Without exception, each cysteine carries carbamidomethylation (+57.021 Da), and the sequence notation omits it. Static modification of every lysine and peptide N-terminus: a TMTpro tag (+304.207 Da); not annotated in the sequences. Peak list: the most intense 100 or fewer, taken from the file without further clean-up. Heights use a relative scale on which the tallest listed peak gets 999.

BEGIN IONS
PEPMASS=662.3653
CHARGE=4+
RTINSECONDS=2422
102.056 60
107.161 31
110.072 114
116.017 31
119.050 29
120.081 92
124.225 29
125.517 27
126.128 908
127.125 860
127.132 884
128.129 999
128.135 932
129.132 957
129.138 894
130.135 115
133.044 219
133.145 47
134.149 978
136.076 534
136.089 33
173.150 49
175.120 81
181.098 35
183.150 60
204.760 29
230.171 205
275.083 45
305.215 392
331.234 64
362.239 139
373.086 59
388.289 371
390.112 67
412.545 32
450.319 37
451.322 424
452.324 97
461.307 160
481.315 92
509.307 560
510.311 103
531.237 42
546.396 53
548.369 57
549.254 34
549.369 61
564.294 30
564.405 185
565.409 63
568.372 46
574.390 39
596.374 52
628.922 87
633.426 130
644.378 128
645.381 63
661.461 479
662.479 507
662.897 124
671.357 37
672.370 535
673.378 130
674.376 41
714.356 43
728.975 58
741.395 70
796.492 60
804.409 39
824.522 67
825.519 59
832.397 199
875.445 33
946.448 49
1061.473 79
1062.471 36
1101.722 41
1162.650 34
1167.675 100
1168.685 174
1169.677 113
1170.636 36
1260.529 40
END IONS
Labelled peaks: {"451.322": "y1 +K", "564.405": "y2 +L", "331.234": "y3²⁺ +P", "824.522": "y4 +Y", "628.922": "y5²⁺ +K", "728.975": "y7²⁺ +SI", "362.239": "b1 +G", "509.307": "b2 +F", "672.370": "b3 +Y", "832.397": "b4 +C", "946.448": "b5 +N", "1061.473": "b6 +D", "546.396": "y2-H2O", "1260.529": "b8-NH3", "481.315": "a2", "644.378": "a3", "804.409": "a4", "275.083": "internal-CN", "390.112": "internal-CND", "596.374": "internal-KY", "633.426": "internal-SIK", "796.492": "internal-SIKY", "102.056": "imm E", "120.081": "imm F", "133.044": "imm C(cam)", "136.076": "imm Y", "305.215": "intact tag", "126.128": "reporter ion", "127.125": "reporter ion", "127.132": "reporter ion", "128.129": "reporter ion", "128.135": "reporter ion", "129.132": "reporter ion", "129.138": "reporter ion", "130.135": "reporter ion", "133.145": "reporter ion", "134.149": "reporter ion", "452.324": "y1 iso1", "510.311": "b2 iso1", "565.409": "y2 iso1", "645.381": "a3 iso1", "673.378": "b3 iso1", "674.376": "b3 iso2", "825.519": "y4 iso1", "1062.471": "b6 iso1"}
Assignment: GFYCNDESIKYPLK
Posterior probability: 90%
Next best: -
Theoretical neutral mass: 2645.4345 Da
Error: -0.9 ppm
Bonds covered: 12 of 13
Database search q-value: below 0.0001
Protein: Phospholipid phosphatase 3 (Plpp3, Q99JY8)
Protein positions: 65-78

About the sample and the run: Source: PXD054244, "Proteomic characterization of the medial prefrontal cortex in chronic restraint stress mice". The biological source of the sample is Mus musculus. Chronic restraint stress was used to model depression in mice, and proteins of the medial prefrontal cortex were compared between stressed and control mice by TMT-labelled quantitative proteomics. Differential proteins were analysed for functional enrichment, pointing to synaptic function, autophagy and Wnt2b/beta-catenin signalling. Experimental condition: material: medial prefrontal cortex. Proteins were subjected to digestion with trypsin. Mass spectrometer: Orbitrap Fusion Lumos.